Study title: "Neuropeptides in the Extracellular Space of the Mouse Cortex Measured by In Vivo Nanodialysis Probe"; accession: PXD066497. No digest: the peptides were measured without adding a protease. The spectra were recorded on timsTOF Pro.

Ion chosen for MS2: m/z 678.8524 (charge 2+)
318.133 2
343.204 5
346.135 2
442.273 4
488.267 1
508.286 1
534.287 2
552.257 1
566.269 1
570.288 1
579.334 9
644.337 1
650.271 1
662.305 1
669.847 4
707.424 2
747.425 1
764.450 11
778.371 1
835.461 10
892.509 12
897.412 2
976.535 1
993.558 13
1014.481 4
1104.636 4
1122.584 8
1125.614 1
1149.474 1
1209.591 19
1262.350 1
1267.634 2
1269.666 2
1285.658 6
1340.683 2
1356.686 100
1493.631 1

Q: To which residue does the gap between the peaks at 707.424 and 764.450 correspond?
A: The spacing of 57.026 matches glycine (G), whose residue mass is 57.021.

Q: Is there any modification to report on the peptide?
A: None to report.

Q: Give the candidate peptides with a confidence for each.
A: FSETGAGKHVPRA
How sure: firm

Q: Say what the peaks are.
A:
| m/z | ion |
|---|---|
| 343.204 | y3 |
| 442.273 | y4 |
| 579.334 | y5 |
| 707.424 | y6 |
| 764.450 | y7 |
| 892.509 | y9 |
| 993.558 | y10 |
| 1122.584 | y11 |
| 650.271 | b7 |
| 778.371 | b8 |
| 1014.481 | b10 |
| 1267.634 | b12 |
| 747.425 | y7-NH3 |
| 976.535 | y10-NH3 |
| 488.267 | y10-H2O++ |
| 346.135 | b3-H2O |
| 897.412 | b9-H2O |
| 669.847 | precursor-H2O++ |
| 1356.686 | precursor |

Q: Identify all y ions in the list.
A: y3, y4, y5, y6, y7, y9, y10 and y11.

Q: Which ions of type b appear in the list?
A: b7, b8, b10 and b12.

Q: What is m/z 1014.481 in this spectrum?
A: The peak at m/z 1014.481 belongs to b10, i.e. the first 10 residues (FSETGAGKHV), charge 1+.